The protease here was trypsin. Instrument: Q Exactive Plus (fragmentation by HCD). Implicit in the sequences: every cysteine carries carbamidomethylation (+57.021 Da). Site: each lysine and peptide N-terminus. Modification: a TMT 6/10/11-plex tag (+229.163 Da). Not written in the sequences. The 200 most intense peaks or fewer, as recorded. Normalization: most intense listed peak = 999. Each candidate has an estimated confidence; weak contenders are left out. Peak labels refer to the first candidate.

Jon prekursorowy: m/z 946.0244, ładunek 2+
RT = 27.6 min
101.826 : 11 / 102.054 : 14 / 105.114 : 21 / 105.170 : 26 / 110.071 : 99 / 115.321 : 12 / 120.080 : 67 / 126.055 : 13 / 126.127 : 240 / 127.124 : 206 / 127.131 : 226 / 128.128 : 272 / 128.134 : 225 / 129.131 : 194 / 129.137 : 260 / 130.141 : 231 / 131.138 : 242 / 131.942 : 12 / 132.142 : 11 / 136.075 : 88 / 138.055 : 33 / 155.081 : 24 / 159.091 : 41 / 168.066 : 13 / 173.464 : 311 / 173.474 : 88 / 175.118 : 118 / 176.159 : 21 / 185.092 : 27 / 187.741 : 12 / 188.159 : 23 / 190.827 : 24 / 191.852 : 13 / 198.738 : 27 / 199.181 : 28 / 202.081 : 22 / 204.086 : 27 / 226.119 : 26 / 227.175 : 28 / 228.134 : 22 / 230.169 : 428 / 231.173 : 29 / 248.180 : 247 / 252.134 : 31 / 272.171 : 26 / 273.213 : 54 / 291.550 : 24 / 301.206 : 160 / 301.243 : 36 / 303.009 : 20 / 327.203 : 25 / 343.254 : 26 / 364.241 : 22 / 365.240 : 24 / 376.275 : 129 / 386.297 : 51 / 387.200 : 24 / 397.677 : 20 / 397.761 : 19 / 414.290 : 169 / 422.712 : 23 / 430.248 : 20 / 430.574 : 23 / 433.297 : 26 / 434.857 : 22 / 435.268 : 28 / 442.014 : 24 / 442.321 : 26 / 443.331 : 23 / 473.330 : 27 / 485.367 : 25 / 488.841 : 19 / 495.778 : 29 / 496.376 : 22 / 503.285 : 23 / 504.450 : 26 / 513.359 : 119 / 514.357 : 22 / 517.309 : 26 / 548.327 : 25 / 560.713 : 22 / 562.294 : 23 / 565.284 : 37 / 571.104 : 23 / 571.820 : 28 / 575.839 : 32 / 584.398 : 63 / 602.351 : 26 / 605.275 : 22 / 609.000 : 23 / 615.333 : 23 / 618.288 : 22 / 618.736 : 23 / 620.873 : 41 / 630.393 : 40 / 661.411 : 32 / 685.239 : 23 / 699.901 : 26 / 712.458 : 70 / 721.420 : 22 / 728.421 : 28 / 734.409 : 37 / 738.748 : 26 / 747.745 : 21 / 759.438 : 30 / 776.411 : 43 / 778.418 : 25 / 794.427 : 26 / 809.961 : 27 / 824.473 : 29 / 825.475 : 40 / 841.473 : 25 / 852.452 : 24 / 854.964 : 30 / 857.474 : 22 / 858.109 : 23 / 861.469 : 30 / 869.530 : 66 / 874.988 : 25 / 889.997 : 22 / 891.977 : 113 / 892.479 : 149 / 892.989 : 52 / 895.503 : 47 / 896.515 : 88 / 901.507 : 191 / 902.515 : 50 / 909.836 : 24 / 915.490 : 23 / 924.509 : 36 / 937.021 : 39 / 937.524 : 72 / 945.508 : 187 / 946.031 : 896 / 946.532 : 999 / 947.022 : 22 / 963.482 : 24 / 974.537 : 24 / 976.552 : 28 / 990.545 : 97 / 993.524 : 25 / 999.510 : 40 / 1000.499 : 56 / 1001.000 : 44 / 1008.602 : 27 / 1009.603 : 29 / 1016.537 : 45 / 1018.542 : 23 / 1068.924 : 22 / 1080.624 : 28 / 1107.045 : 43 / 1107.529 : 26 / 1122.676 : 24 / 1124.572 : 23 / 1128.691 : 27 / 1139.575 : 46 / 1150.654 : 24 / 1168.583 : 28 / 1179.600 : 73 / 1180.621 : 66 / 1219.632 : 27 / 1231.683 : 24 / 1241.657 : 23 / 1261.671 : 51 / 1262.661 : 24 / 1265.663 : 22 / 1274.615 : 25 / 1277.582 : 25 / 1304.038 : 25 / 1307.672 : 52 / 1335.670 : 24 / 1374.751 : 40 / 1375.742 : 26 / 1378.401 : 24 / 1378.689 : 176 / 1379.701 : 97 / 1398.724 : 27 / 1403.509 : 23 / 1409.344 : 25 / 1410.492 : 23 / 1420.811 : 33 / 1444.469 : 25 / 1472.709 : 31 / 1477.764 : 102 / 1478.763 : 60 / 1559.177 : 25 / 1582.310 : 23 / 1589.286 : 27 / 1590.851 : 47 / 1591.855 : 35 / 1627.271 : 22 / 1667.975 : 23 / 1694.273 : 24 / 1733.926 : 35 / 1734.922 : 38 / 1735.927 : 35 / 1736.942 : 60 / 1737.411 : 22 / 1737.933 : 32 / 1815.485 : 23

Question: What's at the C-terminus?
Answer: Arginine, symbol R.

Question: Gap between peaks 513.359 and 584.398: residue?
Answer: Peak-to-peak difference 71.039; matches alanine (A), residue mass 71.037.

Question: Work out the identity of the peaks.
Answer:
175.118,y(1) +R
517.309,y(4) +ITQ
630.393,y(5) +L
759.438,y(6) +E
901.507,y(8) +AA
1016.537,y(9) +D
1179.600,y(10) +Y
1307.672,y(11) +Q
1378.689,y(12) +A
1477.764,y(13) +V
1590.851,y(14) +I
301.206,b(1) +A
414.290,b(2) +I
513.359,b(3) +V
584.398,b(4) +A
712.458,b(5) +Q
990.545,b(7) +YD
1261.671,b(10) +AAE
1374.751,b(11) +L
387.200,y(3)-NH3
999.510,y(9)-NH3
273.213,a(1)
386.297,a(2)
485.367,a(3)
937.021,precursor-H2O^2+
937.524,precursor-NH3^2+
946.031,precursor^2+
102.054,immonium E
136.075,immonium Y
230.169,tag ion
126.127,tag reporter
127.124,tag reporter
127.131,tag reporter
128.128,tag reporter
128.134,tag reporter
129.131,tag reporter
129.137,tag reporter
130.141,tag reporter
131.138,tag reporter
132.142,tag reporter M+1
231.173,tag ion M+1
514.357,b(3) M+1
902.515,y(8) M+1
946.532,precursor^2+ M+1
1379.701,y(12) M+1
1478.763,y(13) M+1
1591.855,y(14) M+1

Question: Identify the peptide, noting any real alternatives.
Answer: AIVAQYDAAELITQR
P(correct): 99%